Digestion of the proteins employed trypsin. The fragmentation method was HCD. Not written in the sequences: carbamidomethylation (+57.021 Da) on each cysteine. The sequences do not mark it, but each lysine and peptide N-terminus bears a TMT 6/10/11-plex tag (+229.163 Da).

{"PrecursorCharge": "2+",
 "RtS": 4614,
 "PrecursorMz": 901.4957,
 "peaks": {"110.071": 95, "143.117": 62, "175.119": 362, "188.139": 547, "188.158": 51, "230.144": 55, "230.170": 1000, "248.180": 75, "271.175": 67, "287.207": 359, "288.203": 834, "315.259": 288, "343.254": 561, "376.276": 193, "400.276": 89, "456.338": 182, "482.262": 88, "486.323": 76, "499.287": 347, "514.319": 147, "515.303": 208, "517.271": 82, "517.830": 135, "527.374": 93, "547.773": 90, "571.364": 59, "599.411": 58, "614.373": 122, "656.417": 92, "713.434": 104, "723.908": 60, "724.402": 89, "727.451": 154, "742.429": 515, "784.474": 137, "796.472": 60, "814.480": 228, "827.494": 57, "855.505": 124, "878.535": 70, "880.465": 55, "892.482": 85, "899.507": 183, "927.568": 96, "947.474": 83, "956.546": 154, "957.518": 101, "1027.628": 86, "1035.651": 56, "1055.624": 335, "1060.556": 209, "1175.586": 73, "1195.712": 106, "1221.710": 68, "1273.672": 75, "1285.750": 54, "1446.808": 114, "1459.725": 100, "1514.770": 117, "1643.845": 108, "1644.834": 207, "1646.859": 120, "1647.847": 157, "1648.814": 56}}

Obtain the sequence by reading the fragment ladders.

The precursor appears at m/z 901.4957 with charge 2+; its neutral mass is 1800.977 Da.

For the y series, read from the C-terminus and start from water plus a proton (19.018):
y1 175.119: +156.101 = R
y2 288.203: +113.084 = L/I
y4 517.271: +229.068 = possibly D + N (order not shown)
y? 947.474: +430.203 = unidentified residues
y? 1060.556: +113.082 = L/I
y? 1175.586: +115.030 = D
y? 1459.725: +284.139 = possibly F + H (order not shown)
From the end of the y ladder to the whole peptide (MH+): 342.26 = L/I with the terminal +229.16

Starting from a proton (1.007), the b series reads from the N-terminus:
b1 343.254: +342.247 = L/I with the terminal +229.16
b2 400.276: +57.022 = G
b3 514.319: +114.043 = N
b5 742.429: +228.110 = possibly D + L/I, or E + V, or M + P (order not shown)
b6 855.505: +113.076 = L/I
b7 956.546: +101.041 = T
b8 1055.624: +99.078 = V
b? 1514.770: +459.146 = unidentified residues
What remains between the final b ion and the whole peptide (MH+, less water)? 269.20 = possibly L/I + R (order not shown)

Between the cleavages of b 514.319 and y 1175.586, by the precursor mass: 113.09 = L/I
Between the cleavages of b 1055.624 and y 517.271, by the precursor mass: 230.10 = possibly E + T, or M + V (order not shown)

So far the sequence reads LGNLDLTV<230.10><229.068>LR, with masses in place of the unread parts. I and L are not distinguished.

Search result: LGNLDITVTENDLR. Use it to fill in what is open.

TE weighs 230.090, for the gap of 230.10.
ND weighs 229.070, for the gap of 229.068.
Total: 1800.978 Da calculated, 1800.977 Da from the precursor.

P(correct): 0.99
Assigned peaks: 175.12 y1, 230.17 whole tag, 271.18 y2-NH3, 288.20 y2, 315.26 a1, 343.25 b1, 400.28 b2, 486.32 a3, 514.32 b3, 517.27 y4, 742.43 b5, 855.51 b6, 892.48 precursor-H2O++, 947.47 y8, 956.55 b7, 1027.63 a8, 1055.62 b8, 1060.56 y9, 1175.59 y10, 1459.73 y13, 1514.77 b12